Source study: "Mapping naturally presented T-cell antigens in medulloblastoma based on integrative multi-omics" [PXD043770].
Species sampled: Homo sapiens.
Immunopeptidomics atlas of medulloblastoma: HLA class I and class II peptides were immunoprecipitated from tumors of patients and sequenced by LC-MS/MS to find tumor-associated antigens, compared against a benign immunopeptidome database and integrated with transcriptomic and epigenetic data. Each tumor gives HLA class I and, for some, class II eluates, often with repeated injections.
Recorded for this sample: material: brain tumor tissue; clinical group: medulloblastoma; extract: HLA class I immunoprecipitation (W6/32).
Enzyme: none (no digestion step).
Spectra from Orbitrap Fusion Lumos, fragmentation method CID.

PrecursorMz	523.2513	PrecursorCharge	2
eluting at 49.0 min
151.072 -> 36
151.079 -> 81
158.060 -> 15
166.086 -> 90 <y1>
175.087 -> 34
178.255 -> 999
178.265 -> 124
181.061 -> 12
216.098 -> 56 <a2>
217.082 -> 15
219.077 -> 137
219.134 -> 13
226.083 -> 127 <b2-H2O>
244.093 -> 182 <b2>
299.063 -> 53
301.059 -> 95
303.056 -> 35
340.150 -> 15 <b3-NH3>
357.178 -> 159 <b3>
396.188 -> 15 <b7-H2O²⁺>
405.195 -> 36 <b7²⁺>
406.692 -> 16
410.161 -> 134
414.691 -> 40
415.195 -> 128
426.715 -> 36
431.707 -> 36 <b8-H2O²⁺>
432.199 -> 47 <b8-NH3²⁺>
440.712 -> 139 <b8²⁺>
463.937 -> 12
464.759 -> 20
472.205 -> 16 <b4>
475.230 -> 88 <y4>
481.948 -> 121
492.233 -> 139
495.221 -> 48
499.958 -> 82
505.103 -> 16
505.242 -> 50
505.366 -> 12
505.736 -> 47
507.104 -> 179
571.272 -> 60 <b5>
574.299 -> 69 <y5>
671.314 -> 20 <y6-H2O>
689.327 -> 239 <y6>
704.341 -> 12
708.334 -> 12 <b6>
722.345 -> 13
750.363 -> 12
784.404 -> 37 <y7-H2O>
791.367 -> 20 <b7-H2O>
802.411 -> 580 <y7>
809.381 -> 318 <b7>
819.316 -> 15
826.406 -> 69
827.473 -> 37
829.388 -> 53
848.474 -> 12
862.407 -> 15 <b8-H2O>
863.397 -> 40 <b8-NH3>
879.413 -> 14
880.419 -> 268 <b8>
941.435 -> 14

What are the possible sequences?
1) NEIDVHTAF, confident